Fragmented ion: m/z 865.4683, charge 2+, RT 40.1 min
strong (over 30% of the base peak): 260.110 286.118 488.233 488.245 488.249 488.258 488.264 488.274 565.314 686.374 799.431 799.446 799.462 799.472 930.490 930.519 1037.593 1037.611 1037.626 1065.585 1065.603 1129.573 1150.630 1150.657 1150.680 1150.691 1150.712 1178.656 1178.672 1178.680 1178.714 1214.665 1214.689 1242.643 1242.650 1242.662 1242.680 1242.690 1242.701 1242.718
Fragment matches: y5+ 488.26, b10++ 565.31, b6+ 686.37, b7+ 799.45, b8+ 930.49, b10-CH4SO+ 1065.59, b10+ 1129.57, b11-CH4SO+ 1178.67, a11+ 1214.67, b11+ 1242.66
Possible identities:
1. RM(ox)ATPLLMQALPMGAL - 0.90
Mass error: +7.6 ppm
Protein: HLA class II histocompatibility antigen gamma chain (CD74, P04233)
Protein's organism: Homo sapiens
Precursor neutral mass: 1728.922 Da
Residues the ladder does not order: R1-L6, Q9-A10, P12-L16

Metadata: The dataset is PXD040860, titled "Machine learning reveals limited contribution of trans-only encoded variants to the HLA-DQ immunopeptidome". Sample origin: Homo sapiens. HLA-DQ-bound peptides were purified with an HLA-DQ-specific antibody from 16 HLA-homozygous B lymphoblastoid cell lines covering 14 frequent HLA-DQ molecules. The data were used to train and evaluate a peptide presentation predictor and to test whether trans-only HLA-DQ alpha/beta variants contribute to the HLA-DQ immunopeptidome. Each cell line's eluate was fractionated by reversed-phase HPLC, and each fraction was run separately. The sample: run type: fraction series; strain: IHW09023; material: HLA-homozygous B lymphoblastoid cells; medium: RPMI with 15% fetal bovine serum and sodium pyruvate; extract: HLA-DQ-bound peptides (SPVL3 antibody affinity eluate); fraction: RP-HPLC fraction 26. Digestion protocol: none (no protease). Acquisition instrument: TripleTOF 5600.